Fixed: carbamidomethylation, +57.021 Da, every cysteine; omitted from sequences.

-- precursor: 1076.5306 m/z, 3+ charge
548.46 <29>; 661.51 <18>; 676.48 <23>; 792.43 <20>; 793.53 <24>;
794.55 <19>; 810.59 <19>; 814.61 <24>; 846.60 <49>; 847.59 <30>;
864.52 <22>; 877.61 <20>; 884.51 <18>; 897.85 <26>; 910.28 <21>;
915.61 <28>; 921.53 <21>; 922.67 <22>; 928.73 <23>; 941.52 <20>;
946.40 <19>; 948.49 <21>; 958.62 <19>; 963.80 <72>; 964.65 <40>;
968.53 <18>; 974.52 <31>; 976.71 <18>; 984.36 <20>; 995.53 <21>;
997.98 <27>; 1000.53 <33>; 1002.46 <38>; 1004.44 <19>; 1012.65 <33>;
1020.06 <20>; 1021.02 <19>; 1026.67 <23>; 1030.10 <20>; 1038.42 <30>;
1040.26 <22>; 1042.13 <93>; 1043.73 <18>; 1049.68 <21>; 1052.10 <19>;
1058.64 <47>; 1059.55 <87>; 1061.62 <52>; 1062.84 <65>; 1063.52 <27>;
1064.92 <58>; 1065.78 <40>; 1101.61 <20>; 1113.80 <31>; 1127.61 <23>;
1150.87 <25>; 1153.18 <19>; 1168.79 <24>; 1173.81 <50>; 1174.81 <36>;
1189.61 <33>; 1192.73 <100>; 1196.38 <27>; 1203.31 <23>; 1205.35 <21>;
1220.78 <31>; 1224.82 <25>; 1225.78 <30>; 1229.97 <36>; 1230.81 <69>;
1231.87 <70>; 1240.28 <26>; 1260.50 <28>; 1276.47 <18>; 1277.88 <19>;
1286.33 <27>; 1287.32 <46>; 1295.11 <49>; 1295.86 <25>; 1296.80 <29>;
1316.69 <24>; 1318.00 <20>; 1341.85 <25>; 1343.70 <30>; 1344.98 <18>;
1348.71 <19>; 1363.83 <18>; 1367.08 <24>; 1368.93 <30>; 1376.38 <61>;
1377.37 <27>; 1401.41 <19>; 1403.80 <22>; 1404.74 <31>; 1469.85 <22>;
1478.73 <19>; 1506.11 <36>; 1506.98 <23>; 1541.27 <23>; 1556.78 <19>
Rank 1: GYGFVDFESPSAAEVAVQALQSQGIQAQMAK
ID confidence: 0.90
Could also be: none
Modified residues: none; Precursor error: +2.9 ppm; Explained intensity: 24%; Stretches of unproven order: G1-D6, F7-E8, S11-V15, V17-A19, G24-I25, Q28-M29
Labelled peaks: 548.46 y(5); 676.48 y(6); 814.61 b(16)^2+; 846.60 y(8); 847.59 y(8) isotope; 915.61 b(8); 963.80 b(19)^2+; 974.52 y(9); 1002.46 b(9); 1020.06 b(20)^2+; 1061.62 y(10); 1064.92 y(21)^2+; 1113.80 y(22)^2+; 1127.61 b(22)^2+; 1189.61 y(11); 1295.11 y(25)^2+; 1376.38 b(27)^2+; 1506.11 b(29)^2+; 1541.27 b(30)^2+; 1556.78 b(15)

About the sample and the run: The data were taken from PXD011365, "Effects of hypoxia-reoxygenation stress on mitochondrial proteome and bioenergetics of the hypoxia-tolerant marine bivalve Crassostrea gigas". Origin (species): Magallana gigas. Conditions of this sample: material: gill mitochondria; extract: phosphoprotein-enriched mitochondrial proteins. Cleavage enzyme: trypsin. Low-resolution MS/MS; allow 0.5 m/z on fragment masses.